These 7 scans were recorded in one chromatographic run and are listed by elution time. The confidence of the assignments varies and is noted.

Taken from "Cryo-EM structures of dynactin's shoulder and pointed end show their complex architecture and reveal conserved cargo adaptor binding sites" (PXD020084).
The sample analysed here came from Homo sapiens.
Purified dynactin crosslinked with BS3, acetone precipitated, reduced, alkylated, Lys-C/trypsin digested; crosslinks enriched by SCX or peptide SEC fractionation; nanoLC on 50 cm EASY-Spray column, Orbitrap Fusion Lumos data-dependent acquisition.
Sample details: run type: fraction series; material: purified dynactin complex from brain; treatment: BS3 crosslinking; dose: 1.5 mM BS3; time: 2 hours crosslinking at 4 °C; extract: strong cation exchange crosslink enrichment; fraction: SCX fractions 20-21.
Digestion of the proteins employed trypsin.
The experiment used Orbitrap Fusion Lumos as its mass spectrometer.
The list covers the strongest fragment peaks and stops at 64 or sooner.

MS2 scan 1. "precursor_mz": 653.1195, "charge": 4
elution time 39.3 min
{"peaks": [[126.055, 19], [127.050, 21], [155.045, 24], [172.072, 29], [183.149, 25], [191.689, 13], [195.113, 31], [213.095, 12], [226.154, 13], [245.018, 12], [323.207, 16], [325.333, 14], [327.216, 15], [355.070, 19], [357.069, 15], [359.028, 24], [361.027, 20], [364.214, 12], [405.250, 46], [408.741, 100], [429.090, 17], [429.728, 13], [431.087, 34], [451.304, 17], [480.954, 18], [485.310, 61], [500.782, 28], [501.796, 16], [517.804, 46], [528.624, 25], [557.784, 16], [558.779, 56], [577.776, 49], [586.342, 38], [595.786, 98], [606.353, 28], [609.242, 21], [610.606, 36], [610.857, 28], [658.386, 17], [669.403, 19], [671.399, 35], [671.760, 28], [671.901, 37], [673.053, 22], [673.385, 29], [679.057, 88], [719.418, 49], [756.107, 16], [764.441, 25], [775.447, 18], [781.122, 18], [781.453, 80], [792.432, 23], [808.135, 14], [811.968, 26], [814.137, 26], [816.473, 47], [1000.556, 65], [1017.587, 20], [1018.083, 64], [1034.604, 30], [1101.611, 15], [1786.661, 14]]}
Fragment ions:
| m/z | ion |
|---|---|
| 408.741 | y7++ |
| 1000.556 | y9 |
| 485.310 | y4 |
| 719.418 | y6 |
| 816.473 | y7 |
| 405.250 | int. PPPI |
| 172.072 | b2 |
| 500.782 | y9++ |
| 528.624 | y15+++ |
| 155.045 | b2-NH3 |
| 792.432 | y15++ |
| 1017.587 | y19++ |
| 781.122 | y22+++ |
| 451.304 | int. PPKK |
| 323.207 | int. PPK |
| 1101.611 | y10 |
Call: GNPPPIPPKKPGLSQTPSPPHPQLK - 90%

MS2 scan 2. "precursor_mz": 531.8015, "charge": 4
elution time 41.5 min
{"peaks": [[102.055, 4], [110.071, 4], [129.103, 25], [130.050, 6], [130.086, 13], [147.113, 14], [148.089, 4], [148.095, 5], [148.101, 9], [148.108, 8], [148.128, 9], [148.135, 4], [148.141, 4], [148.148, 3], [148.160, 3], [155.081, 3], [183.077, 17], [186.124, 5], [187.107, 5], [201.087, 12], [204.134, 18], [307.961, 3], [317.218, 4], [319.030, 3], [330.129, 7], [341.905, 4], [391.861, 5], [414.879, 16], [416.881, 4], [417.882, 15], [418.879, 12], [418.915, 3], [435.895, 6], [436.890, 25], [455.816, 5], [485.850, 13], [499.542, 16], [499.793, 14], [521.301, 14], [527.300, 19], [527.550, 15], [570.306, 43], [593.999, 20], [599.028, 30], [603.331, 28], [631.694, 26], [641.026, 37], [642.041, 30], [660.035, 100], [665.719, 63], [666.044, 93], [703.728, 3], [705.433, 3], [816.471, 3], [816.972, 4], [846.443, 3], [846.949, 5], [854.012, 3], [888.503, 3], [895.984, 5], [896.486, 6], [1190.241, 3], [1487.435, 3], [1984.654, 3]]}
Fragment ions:
| m/z | ion |
|---|---|
| 660.035 | b19+++ |
| 665.719 | y19+++ |
| 570.306 | b16+++ |
| 641.026 | b18+++ |
| 599.028 | y17+++ |
| 642.041 | y18+++ |
| 603.331 | b17+++ |
| 129.103 | y1-H2O |
| 204.134 | y2 |
| 183.077 | b2-H2O |
| 499.542 | y19++++ |
| 527.550 | p-NH3++++ |
| 499.793 | y19++++ isotope |
| 147.113 | y1 |
| 130.086 | y1-NH3 |
| 201.087 | b2 |
| 330.129 | b3 |
| 896.486 | b17-NH3++ isotope |
| 130.050 | b1 |
| 846.949 | b16-NH3++ isotope |
| 186.124 | y2-H2O |
| 895.984 | b17-NH3++ |
| 187.107 | y2-NH3 |
| 102.055 | a1 |
| 317.218 | y3 |
| 846.443 | b16-NH3++ |
| 854.012 | y16-NH3++ |
| 705.433 | y13++ |
Call: [Acetyl]-SAEASARPLRVGSRVEVIGK - 90%

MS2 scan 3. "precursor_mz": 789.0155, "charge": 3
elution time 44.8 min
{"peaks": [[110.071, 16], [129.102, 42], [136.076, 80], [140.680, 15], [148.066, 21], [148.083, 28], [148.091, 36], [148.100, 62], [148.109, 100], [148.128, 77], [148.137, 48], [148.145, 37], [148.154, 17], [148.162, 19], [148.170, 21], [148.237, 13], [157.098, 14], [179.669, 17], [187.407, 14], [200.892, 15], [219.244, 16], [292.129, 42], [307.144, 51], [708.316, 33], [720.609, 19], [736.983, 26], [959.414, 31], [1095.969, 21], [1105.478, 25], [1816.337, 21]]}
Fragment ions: none
Call: unidentified

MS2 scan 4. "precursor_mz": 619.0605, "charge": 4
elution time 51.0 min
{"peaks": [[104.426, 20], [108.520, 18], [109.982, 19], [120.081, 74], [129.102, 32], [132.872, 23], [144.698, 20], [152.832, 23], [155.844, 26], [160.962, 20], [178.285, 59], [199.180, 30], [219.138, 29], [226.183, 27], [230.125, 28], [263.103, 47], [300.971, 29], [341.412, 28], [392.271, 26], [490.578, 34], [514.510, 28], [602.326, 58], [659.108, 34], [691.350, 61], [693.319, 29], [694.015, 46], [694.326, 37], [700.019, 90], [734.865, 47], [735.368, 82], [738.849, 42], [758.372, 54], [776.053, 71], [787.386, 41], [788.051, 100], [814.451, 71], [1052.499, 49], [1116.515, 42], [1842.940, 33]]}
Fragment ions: none
Call: none found

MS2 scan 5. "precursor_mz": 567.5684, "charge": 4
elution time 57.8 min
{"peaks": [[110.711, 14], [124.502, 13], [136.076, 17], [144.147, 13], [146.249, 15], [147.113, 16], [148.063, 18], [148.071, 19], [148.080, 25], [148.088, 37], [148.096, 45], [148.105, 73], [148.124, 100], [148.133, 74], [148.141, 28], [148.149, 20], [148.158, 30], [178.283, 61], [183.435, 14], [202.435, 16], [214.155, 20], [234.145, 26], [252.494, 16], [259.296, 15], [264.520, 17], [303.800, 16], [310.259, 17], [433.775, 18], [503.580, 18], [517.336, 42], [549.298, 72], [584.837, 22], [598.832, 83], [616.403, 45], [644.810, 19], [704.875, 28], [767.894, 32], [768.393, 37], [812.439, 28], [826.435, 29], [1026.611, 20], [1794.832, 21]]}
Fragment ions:
| m/z | ion |
|---|---|
| 598.832 | b10++ |
| 549.298 | b9++ |
| 616.403 | y6 |
| 517.336 | y5 |
| 768.393 | b14-NH3++ |
| 767.894 | b14-H2O++ |
| 826.435 | b15++ |
| 704.875 | b12++ |
| 234.145 | y2 |
| 136.076 | immonium Y |
| 147.113 | y1 |
Call: RLNTLAHYQVPDGSVVALVSK - 90%

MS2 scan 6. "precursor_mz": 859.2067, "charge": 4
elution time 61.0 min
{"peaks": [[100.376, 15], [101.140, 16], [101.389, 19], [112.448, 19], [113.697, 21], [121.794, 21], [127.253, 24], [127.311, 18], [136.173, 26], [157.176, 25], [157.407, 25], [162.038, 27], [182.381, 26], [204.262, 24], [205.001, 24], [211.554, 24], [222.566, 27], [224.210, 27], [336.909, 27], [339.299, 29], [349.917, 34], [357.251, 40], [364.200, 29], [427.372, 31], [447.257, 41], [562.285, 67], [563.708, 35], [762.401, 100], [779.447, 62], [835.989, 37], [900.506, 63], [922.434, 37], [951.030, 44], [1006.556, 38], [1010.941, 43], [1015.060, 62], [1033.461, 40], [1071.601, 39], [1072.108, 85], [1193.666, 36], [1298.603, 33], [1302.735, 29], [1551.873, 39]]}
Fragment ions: none
Call: no confident match

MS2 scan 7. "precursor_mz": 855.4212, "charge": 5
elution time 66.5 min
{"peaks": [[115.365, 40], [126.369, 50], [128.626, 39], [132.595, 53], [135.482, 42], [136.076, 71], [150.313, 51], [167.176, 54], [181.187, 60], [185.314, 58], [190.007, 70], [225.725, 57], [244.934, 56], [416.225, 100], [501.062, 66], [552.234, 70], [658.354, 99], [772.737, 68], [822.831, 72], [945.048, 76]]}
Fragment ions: none
Call: unknown